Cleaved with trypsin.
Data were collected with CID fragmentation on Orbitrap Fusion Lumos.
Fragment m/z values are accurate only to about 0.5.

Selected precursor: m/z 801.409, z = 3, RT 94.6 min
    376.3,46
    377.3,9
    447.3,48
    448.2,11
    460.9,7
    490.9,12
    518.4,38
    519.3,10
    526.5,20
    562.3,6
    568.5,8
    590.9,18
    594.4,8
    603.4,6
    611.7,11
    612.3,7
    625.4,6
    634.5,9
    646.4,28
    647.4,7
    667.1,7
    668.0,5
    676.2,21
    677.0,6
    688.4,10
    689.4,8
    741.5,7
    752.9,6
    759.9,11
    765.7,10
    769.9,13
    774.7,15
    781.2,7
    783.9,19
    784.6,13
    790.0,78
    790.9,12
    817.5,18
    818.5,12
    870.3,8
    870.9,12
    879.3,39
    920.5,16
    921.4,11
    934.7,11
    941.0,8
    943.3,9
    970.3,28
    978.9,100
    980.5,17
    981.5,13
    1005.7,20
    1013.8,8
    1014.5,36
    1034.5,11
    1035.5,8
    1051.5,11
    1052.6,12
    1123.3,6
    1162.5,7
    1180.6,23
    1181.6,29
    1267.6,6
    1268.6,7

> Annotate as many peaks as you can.
y1 +K(tmt) (376.3), y2 +A (447.3), y3 +A (518.4), y4 +Q (646.4), y6 +NC(cam) (920.5), y6 2+ (460.9), y7 +N (1034.5), y8 2+ +T (568.5), y9 2+ +S (611.7), b4 (688.4), b5 +E (817.5), b6 +Y (980.5), b6 2+ (490.9), b7 +A (1051.5), b7 2+ (526.5), b8 +E (1180.6), b8 2+ (590.9), b9 +S (1267.6), b9 2+ (634.5), b13 2+ (879.3), b15 2+ +QA (978.9), b16 2+ +A (1013.8), b9-H2O 2+ (625.4), b12-H2O 2+ (790.0), y1 13C (377.3), y2 13C (448.2), y3 13C (519.3), y4 13C (647.4), b5 13C (818.5), y6 13C (921.4), b6 13C (981.5), y7 13C (1035.5)

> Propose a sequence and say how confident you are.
{"(tmt)-LM(ox)VVEYAESTNNC(cam)QAAK(tmt)": 0.99}

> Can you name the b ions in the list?
b4, b5, b6, b7, b8, b9, b13, b15 and b16.

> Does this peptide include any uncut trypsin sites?
No site was missed.

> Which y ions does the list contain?
y1, y2, y3, y4, y6, y7, y8 and y9.

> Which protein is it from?
Pogo transposable element with KRAB domain (POGK, Q9P215), residues 206 to 222.